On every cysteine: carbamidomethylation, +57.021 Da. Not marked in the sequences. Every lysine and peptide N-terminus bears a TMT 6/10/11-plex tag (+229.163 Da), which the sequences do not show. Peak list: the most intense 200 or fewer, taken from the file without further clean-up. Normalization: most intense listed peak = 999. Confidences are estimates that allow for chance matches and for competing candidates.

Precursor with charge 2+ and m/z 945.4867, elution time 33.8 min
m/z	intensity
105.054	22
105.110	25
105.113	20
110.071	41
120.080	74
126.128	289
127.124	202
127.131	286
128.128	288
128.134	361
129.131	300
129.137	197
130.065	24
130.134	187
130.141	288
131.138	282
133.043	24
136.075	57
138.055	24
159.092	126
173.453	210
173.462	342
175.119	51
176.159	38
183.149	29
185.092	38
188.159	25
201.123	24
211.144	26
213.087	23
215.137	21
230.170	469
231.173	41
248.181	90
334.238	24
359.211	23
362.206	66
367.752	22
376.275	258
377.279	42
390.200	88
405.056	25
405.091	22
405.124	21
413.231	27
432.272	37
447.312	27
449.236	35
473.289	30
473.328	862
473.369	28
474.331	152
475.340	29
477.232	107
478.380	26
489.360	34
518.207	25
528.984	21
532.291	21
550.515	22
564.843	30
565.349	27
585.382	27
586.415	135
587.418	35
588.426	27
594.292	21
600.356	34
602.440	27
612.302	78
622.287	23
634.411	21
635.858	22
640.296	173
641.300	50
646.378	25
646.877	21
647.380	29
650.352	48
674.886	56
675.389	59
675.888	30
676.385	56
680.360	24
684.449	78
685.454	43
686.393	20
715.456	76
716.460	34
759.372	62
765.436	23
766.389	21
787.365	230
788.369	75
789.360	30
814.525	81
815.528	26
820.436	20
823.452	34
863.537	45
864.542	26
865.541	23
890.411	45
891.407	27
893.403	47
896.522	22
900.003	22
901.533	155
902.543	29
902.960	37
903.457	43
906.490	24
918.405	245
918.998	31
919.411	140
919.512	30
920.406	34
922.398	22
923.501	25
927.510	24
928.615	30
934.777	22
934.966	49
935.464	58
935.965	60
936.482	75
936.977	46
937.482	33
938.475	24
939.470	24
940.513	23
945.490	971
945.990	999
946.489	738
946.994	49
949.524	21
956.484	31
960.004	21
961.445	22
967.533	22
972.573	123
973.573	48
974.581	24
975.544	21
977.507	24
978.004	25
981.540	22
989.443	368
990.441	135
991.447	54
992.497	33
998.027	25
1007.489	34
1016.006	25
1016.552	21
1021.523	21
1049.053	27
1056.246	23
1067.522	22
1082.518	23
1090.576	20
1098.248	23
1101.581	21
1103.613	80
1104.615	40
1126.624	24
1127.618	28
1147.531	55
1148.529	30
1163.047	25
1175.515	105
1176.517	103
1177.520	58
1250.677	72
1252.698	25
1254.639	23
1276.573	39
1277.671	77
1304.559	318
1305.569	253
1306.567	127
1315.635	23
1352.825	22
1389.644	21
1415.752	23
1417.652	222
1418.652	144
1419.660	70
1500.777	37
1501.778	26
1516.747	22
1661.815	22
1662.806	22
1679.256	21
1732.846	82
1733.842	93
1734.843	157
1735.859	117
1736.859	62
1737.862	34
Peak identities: y1 +K 376.275, y2 +P 473.328, y3 +L 586.415, y4 +E 715.456, y5 +W 901.533, y6 +A 972.573, y7 +M 1103.613, y8 +F 1250.677, y10 +SY 1500.777, b1 +C 390.200, b2 +S 477.232, b3 +Y 640.296, b4 +F 787.365, b5 +M 918.405, b6 +A 989.443, b7 +W 1175.515, b8 +E 1304.559, b9 +L 1417.652, b3-18 622.287, a1 362.206, a2 449.236, a3 612.302, a4 759.372, a5 890.411, a6 961.445, a7 1147.531, a8 1276.573, p-18^2+ 936.482, p^2+ 945.490, int LP-28 183.149, int LP 211.144, int MAWE 518.207, F immonium 120.080, C(cam) immonium 133.043, Y immonium 136.075, W immonium 159.092, tag ion 230.170, reporter 126.128, reporter 127.124, reporter 127.131, reporter 128.128, reporter 128.134, reporter 129.131, reporter 129.137, reporter 130.134, reporter 130.141, reporter 131.138, tag ion iso1 231.173, y1 iso1 377.279, y2 iso1 474.331, y3 iso1 587.418, y3 iso2 588.426, b3 iso1 641.300, y4 iso1 716.460, b4 iso1 788.369, a5 iso1 891.407, y5 iso1 902.543, b5 iso1 919.411, b5 iso2 920.406, p-18^2+ iso1 936.977, p-18^2+ iso2 937.482, p^2+ iso1 945.990, p^2+ iso2 946.489, p^2+ iso3 946.994, y6 iso1 973.573, y6 iso2 974.581, b6 iso1 990.441, b6 iso2 991.447, y7 iso1 1104.615, a7 iso1 1148.529, b7 iso1 1176.517, b7 iso2 1177.520, b8 iso1 1305.569, b8 iso2 1306.567, b9 iso1 1418.652, b9 iso2 1419.660, y10 iso1 1501.778
Hits:
* CSYFMAWELPK (99%)
Modifications: only the fixed ones
Elemental formula: C83[13C]8H134N16[15N]2O21S2
Monoisotopic mass: 1888.9621 Da
Mass error: -1.7 ppm
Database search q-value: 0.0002
Source protein: Maestro heat-like repeat-containing protein family member 7 (MROH7, Q68CQ1)
Residues: 1156-1166
Protein's organism: Homo sapiens
Neutral mass: 1888.959 Da

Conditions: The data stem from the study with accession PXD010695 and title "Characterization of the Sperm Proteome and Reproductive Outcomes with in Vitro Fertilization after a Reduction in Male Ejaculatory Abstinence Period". Organism(s): Homo sapiens. Sample conditions: material: sperm from semen; clinical group: normal. Digestion: trypsin. Fragmentation: HCD; instrument: Orbitrap Fusion.